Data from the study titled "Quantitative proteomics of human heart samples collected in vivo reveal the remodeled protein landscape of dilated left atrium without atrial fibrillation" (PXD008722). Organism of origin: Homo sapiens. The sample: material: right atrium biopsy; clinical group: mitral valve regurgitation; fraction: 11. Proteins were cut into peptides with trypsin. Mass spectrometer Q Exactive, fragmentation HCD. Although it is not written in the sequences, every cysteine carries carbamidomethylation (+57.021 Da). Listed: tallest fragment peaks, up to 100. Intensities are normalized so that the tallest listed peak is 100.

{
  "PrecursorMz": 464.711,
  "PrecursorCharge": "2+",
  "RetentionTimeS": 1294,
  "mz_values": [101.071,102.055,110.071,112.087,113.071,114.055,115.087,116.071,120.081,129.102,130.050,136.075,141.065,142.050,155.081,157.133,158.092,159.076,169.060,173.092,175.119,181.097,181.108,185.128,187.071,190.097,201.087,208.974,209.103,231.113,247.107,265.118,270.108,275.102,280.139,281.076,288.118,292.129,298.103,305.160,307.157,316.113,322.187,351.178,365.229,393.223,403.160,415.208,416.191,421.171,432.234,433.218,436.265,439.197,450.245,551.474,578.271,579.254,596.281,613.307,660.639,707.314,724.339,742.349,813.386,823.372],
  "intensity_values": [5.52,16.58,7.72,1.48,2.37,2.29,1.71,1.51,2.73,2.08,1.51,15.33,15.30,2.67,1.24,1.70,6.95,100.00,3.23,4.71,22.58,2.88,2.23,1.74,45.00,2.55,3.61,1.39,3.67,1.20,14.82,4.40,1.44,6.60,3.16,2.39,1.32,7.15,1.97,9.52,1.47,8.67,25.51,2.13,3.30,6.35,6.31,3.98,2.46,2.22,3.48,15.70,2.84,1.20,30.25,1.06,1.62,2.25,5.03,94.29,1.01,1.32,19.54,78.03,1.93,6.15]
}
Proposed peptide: DAEYQFR, confident, 99%
Molecular formula: C41H57N11O14
Bonds covered: 6 of 6
Protein match: Titin (TTN, Q8WZ42)
Taxon: Homo sapiens
Observed mass: 927.407 Da
Order not fixed by the main ion series: none
Peak assignments:
mz,ion
101.071,Q immonium
102.055,E immonium
112.087,R-NH3 immonium
120.081,F immonium
136.075,Y immonium
158.092,y1-NH3
159.076,a2
169.060,b2-H2O
173.092,internal AE-CO
175.119,y1
187.071,b2
201.087,internal AE
288.118,a3
292.129,internal YQ
298.103,b3-H2O
305.160,y2-NH3
307.157,y4++
316.113,b3
322.187,y2
403.160,internal EYQ-H2O
421.171,internal EYQ
432.234,y3-H2O
433.218,y3-NH3
439.197,internal YQF
450.245,y3
596.281,y4-NH3
613.307,y4
724.339,y5-H2O
742.349,y5
813.386,y6